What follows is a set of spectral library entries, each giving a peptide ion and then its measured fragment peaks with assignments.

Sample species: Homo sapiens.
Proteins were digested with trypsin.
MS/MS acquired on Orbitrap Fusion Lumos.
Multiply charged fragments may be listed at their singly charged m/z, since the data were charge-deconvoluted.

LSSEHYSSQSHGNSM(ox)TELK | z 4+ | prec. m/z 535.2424
{110.071, 10000} "immonium H"|{129.102, 5342} "y1-H2O"|{130.086, 3386} "y1-NH3"|{136.076, 2549} "immonium Y"|
{147.113, 6489} "y1"|{173.129, 2871} "a2"|{179.049, 3728}|{183.077, 983}|
{186.124, 2091}|{200.103, 1757}|{201.124, 2017} "b2"|{217.109, 1302}|
{252.110, 1226}|{258.145, 1335}|{260.198, 6919} "y2"|{263.114, 1194}|
{267.110, 1564} "internal EH"|{301.130, 1360} "internal HY"|{354.143, 1649} "internal SEH"|{413.179, 1616}|
{441.174, 2896} "internal SSEH"|{489.231, 1157}|{553.257, 2161}|{576.241, 1227}|
{594.243, 1049}|{604.240, 2559}|{646.951, 1148}|{654.292, 1871}|
{671.235, 2440}|{677.281, 1599}|{691.279, 1332}|{705.368, 1022}|
{732.294, 1116}|{756.322, 2427}|{777.385, 1682}|{784.324, 3135}|
{789.384, 3596}|{790.374, 1039}|{831.424, 4753} "y8-CH4SO"|{838.407, 986} "y7"|
{855.462, 5034}|{861.355, 1024}|{868.437, 1469}|{869.433, 4653}|
{895.422, 6021} "y8"|{906.371, 1935}|{980.470, 1049}|{993.402, 1384}|
{1021.485, 1616}|{1032.480, 5664} "y9"|{1051.498, 2883}|{1301.513, 1624}|
{1357.642, 2869} "y13-CH4SO"|{1370.543, 1605}|{1421.640, 4055} "y13"|{1520.697, 4355} "y14-CH4SO"|
{1584.706, 5688} "y14"|{1618.626, 2405}|{1636.643, 1357}|{1657.768, 1794} "y15-CH4SO"|
{1701.681, 1462}|{1721.760, 2961} "y15"|{1961.881, 4504}|{2024.876, 7573} "y18"
Assignment confidence: secure